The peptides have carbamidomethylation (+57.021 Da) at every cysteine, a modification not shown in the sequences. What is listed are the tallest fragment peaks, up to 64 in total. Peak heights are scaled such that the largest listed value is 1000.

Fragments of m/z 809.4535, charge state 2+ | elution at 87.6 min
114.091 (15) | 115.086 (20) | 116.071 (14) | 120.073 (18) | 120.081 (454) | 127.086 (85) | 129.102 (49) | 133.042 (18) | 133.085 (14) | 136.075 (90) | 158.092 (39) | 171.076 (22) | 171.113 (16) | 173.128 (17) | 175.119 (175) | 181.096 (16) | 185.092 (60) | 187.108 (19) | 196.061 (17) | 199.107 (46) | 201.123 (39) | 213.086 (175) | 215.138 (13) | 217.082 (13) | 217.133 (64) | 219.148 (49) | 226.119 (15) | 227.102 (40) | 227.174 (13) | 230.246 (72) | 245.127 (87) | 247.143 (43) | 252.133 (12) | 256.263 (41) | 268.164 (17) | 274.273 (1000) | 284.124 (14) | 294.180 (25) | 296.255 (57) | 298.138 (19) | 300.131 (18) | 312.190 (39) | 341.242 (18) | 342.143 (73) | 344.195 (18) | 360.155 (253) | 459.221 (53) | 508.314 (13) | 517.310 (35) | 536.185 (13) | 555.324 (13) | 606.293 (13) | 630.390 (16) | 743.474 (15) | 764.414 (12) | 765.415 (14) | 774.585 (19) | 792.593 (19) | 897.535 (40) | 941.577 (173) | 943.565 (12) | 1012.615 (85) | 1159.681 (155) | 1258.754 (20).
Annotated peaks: 120.081: imm F, 158.092: y1-NH3, 171.113: int(VA), 173.128: int(TV-CO), 175.119: y1, 181.096: int(PT-H2O), 185.092: a2, 196.061: b2-NH3, 199.107: int(PT), 201.123: int(TV), 213.086: b2, 215.138: int(TL), 217.133: int(PF-CO), 219.148: int(FV-CO), 227.174: int(LL), 245.127: int(PF), 247.143: int(FV), 294.180: int(PTL-H2O), 312.190: int(PTL), 342.143: b3-H2O, 344.195: int(PFV), 360.155: b3, 459.221: b4, 517.310: y5, 606.293: b5, 630.390: y6, 743.474: y7, 941.577: y9, 1012.615: y10, 1159.681: y11, 1258.754: y12
Possible sequences: {"N(deam)PFVFAPTLLTVAAR": "98%"}
Theoretical neutral mass: 1616.8926 Da; Matched intensity: 55%; Species: Vicugna pacos; Order taken from the database: N1-P2, P7-T8, T11-A14

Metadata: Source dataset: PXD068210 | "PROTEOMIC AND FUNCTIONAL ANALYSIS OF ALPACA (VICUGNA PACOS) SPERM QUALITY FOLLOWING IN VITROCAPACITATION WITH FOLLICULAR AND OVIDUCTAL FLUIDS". The sample was obtained from Vicugna pacos. Sample conditions: material: follicular fluid; time: preovulatory (7-9 mm follicles). Peptides were generated by digestion with trypsin. Fragmentation: HCD; instrument: Q Exactive.